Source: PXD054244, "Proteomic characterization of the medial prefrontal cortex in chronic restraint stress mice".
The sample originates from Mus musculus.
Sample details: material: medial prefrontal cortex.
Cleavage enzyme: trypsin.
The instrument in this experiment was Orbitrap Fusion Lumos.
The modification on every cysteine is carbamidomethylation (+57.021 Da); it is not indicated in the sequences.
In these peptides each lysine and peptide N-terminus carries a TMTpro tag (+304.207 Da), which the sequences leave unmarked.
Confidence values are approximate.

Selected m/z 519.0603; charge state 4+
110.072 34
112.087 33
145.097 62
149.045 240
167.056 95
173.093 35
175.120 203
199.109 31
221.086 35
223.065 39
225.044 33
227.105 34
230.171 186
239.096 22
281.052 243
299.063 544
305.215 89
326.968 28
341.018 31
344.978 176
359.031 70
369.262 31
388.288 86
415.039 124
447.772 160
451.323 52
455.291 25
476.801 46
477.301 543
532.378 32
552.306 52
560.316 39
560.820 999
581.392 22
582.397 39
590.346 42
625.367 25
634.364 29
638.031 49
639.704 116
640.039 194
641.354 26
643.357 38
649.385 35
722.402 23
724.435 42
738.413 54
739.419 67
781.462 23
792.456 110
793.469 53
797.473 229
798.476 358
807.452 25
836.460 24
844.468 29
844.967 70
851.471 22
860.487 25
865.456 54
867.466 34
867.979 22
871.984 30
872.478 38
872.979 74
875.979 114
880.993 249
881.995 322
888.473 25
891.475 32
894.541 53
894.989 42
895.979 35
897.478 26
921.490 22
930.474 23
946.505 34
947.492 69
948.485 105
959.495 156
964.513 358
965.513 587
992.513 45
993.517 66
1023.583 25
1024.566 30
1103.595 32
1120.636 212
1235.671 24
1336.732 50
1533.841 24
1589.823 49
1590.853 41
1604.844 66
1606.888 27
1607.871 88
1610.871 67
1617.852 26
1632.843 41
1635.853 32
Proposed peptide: KTDPETGKER
Posterior probability: 0.99
Modifications: only the fixed ones | Theoretical neutral mass: 2072.2048 Da | Error: +3.5 ppm | Matched intensity: 26% | Stretches of unproven order: T6-E9
Peak annotations: 112.087 = imm R-NH3; 175.120 = y(1); 305.215 = cleaved tag; 369.262 = b(1) 2+; 447.772 = y(5) 2+; 477.301 = b(3) 2+; 552.306 = y(7)-NH3 2+; 560.820 = y(7) 2+; 590.346 = b(5) 2+; 894.541 = y(5); 1023.583 = y(6); 1103.595 = y(7)-NH3; 1120.636 = y(7); 1235.671 = y(8)